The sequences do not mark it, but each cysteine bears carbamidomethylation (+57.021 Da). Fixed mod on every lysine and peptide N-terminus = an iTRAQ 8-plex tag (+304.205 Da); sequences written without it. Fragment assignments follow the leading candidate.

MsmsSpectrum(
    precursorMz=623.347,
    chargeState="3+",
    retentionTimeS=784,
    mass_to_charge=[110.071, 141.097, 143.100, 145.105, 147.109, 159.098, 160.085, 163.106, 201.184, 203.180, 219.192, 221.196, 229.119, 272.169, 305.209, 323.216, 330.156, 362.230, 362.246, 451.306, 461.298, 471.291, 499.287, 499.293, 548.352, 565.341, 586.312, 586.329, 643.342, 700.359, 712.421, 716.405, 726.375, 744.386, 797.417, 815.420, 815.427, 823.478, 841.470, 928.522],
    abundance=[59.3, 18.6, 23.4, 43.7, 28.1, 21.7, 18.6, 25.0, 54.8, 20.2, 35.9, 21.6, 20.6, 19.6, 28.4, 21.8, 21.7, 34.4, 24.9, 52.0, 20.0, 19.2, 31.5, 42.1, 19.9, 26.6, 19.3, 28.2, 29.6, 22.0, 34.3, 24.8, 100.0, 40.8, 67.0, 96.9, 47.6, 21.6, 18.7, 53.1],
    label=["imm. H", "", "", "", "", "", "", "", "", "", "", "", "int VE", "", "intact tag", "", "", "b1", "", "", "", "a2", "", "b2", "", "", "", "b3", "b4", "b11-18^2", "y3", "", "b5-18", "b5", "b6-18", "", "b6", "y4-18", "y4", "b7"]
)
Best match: GHSGTALVEFNK
Reliability: fairly high
Modifications: only the fixed ones | Molecular formula: C69[13C]14H134N22[15N]2O24 | Intensity explained: 49% | Bond coverage: 9 of 11 | Protein: XS domain-containing protein (Ahy_A03g011363, A0A445DQL1) | Protein positions: 167-178 | Observed mass: 1867.019 Da | Order not shown by the fragments: F10-K12

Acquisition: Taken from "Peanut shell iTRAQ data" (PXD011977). The sample originates from Arachis hypogaea. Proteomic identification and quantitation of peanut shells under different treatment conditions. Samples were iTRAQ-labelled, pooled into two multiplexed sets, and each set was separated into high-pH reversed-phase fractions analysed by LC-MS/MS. Experimental condition: run type: fraction series; material: shell; extract: high-pH reversed-phase peptide fraction; itraq channels: mixed treatment conditions. The peptides result from digestion with trypsin. Spectrometer: TripleTOF 5600.